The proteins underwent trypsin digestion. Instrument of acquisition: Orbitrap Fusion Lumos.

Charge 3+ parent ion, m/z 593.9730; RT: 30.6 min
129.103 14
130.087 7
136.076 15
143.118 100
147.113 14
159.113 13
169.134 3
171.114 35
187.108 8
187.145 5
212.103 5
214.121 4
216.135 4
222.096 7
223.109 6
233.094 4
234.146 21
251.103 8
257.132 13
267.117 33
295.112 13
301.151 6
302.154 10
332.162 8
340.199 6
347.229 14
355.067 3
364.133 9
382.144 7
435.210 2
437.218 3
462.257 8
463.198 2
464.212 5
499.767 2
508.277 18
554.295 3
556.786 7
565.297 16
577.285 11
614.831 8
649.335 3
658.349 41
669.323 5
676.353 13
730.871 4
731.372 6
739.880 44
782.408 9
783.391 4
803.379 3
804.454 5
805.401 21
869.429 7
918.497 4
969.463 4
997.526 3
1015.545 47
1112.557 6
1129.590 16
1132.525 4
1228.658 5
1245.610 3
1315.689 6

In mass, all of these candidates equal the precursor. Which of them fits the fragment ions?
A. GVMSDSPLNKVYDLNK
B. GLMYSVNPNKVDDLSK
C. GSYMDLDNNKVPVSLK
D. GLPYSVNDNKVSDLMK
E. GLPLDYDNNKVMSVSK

Answer: B

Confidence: 99%
Matched peaks:
147.113 y1
234.146 y2
347.229 y3
462.257 y4
577.285 y5
676.353 y6
804.454 y7
918.497 y8
1015.545 y9
508.277 y9^2
1129.590 y10
565.297 y10^2
1228.658 y11
614.831 y11^2
1315.689 y12
658.349 y12^2
739.880 y13^2
805.401 y14^2
171.114 b2
302.154 b3
129.103 y1-H2O
130.087 y1-NH3
216.135 y2-H2O
997.526 y9-H2O
499.767 y9-NH3^2
1112.557 y10-NH3
556.786 y10-NH3^2
730.871 y13-H2O^2
731.372 y13-NH3^2
143.118 a2
159.113 internal SV-CO
187.108 internal SV
212.103 internal NP
214.121 internal VN
223.109 internal YS-CO
233.094 internal YS-H2O
251.103 internal YS
267.117 internal MY-CO
295.112 internal MY
301.151 internal SVN
340.199 internal PNK
364.133 internal MYS-H2O
382.144 internal MYS
554.295 internal PNKVD
669.323 internal PNKVDD
136.076 Y immonium